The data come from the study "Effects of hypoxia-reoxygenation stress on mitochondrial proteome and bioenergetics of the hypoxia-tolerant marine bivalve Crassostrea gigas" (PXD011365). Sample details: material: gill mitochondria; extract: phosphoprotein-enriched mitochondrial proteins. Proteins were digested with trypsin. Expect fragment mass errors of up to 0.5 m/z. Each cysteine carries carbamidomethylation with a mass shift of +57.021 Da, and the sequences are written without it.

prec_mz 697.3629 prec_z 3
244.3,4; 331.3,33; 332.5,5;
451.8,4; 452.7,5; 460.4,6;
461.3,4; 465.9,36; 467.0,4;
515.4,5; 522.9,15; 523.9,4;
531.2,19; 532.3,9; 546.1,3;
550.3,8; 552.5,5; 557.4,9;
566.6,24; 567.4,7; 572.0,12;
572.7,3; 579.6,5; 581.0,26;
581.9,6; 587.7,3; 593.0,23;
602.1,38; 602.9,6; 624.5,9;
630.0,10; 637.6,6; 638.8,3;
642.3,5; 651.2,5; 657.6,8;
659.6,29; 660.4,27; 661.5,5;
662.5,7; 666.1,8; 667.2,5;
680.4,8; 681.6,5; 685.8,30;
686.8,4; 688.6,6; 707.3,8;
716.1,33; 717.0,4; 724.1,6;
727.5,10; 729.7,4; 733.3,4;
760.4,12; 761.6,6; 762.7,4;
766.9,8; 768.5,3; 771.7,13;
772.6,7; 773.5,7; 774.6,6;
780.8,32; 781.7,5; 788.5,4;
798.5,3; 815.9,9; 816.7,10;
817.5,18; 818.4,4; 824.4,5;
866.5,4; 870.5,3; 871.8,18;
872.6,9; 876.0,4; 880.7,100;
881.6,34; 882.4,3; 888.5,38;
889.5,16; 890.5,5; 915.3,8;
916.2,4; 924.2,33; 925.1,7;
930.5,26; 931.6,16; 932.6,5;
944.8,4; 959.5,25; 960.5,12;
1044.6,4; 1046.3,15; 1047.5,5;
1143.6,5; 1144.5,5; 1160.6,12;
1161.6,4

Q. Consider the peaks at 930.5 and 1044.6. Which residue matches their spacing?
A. For a gap of 114.1, the match is asparagine (N), with residue mass 114.0.

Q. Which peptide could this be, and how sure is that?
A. IAHLDPLGINSADLEAESPK, probability 0.99

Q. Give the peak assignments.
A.
880.7: b17++
602.1: b12++
888.5: y8
465.9: b9++
716.1: b14++
924.2: b18++
331.3: y3
780.8: b15++
659.6: b13++
930.5: b9
581.0: y11++
959.5: y9
566.6: b11++
593.0: b12-H2O++
531.2: y5
817.5: b8
889.5: y8 iso1
931.6: b9 iso1
522.9: b10++
960.5: y9 iso1
760.4: b7
1160.6: y11
572.0: y11-H2O++
557.4: b11-H2O++
815.9: b16++
666.1: y13++
550.3: b5
773.5: y7
761.6: b7 iso1
460.4: y4
818.4: b8 iso1
1161.6: y11 iso1
1044.6: b10
244.3: y2
870.5: y8-H2O

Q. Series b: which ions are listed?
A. b5, b7, b8, b9, b10, b11, b12, b13, b14, b15, b16, b17 and b18.

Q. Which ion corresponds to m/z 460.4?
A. m/z 460.4: y4, the last 4 residues (ESPK), charge 1+.

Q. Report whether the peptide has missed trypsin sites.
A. No site was missed.